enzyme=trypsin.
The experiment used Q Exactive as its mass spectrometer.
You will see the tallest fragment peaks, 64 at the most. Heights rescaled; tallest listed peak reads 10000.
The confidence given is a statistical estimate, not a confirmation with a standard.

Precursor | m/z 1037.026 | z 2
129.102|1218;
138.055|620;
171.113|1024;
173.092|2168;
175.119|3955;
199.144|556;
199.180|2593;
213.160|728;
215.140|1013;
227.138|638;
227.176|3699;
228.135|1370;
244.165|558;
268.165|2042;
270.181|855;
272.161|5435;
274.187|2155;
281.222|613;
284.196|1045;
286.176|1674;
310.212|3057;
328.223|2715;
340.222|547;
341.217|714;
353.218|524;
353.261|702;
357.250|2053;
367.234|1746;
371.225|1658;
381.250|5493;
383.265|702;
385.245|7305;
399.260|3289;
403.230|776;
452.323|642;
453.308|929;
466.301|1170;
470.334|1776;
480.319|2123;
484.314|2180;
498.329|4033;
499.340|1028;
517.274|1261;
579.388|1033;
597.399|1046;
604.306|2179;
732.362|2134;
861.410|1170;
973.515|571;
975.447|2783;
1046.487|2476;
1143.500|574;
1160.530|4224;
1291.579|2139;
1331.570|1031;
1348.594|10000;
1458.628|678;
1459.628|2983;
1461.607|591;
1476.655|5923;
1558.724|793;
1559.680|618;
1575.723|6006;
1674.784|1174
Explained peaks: 1348.594: y12; 385.245: int(LTAV); 1575.723: y14; 1476.655: y13; 381.250: b4-18; 272.161: int(TAV); 1160.530: y10; 498.329: b5; 175.119: y1; 227.176: b2; 399.260: b4; 310.212: b3-18; 1459.628: y13-17; 975.447: y8; 328.223: b3; 199.180: a2; 1046.487: y9; 173.092: int(TA); 274.187: y2; 1291.579: y11; 732.362: y6; 480.319: b5-18; 268.165: int(LTA-18); 470.334: a5; 286.176: int(LTA); 228.135: int(VQ); 517.274: y4; 1674.784: y15; 861.410: y7; 597.399: b6; 579.388: b6-18; 1331.570: y12-17; 171.113: int(AV); 215.140: int(LT); 270.181: int(AVV); 403.230: y3; 1458.628: y13-18; 1143.500: y10-17; 199.144: int(VV)
Matches:
  ILTAVVQGMNANETNNEVR [0.99]
Mods: none; Chemical formula: C85H145N27O31S; Calculated monoisotopic mass: 2072.0321 Da; Bond coverage: 16 of 18; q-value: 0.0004; Measured neutral mass: 2072.037 Da; Order taken from the database: T14-N15